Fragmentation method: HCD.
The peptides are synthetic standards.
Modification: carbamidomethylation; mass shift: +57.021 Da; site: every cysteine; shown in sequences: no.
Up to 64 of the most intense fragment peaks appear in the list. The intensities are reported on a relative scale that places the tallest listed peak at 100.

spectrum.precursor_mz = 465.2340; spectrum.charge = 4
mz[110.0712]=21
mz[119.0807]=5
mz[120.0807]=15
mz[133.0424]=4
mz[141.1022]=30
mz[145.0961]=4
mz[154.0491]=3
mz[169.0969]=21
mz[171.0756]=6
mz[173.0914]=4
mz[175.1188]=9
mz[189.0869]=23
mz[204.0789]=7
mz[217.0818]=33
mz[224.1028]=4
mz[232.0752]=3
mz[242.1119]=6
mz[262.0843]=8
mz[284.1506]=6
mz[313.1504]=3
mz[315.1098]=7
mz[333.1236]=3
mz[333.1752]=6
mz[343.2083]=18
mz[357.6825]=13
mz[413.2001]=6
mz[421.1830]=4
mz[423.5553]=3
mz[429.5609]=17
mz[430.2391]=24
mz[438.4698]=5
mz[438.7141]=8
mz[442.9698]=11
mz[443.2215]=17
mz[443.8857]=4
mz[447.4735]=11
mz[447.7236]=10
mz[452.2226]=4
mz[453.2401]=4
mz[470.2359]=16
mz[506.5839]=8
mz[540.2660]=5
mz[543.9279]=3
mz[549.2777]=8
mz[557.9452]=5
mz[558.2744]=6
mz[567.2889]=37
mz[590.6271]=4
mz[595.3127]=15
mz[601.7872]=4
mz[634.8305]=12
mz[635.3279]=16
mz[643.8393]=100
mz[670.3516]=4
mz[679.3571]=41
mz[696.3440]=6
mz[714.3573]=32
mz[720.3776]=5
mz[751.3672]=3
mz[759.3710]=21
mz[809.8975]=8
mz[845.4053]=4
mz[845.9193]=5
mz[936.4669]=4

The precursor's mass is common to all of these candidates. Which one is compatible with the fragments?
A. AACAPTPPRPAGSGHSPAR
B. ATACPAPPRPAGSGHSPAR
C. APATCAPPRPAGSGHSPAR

C
Looking at matched b and y ions, we get 9 for A, 12 for B and 15 for C.

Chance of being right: 0.99
Assignments: 110.0712: imm(H); 133.0424: imm(C(cam)); 141.1022: a2+; 145.0961: int(AT-CO); 169.0969: b2+; 173.0914: int(AT); 175.1188: y1+; 204.0789: int(CA-CO); 232.0752: int(CA); 262.0843: int(TC); 284.1506: y5++; 313.1504: int(PAGS); 315.1098: int(ATC-H2O); 333.1236: int(ATC); 343.2083: y3+; 429.5609: y13+++; 430.2391: y4+; 447.4735: y18++++; 447.7236: y18++++ M+1; 453.2401: y14+++; 506.5839: y15+++; 540.2660: y16+++; 595.3127: y12++; 634.8305: y13-H2O++; 635.3279: y13-NH3++; 643.8393: y13++; 670.3516: y14-H2O++; 679.3571: y14++; 759.3710: y15++; 809.8975: y16++; 936.4669: y10+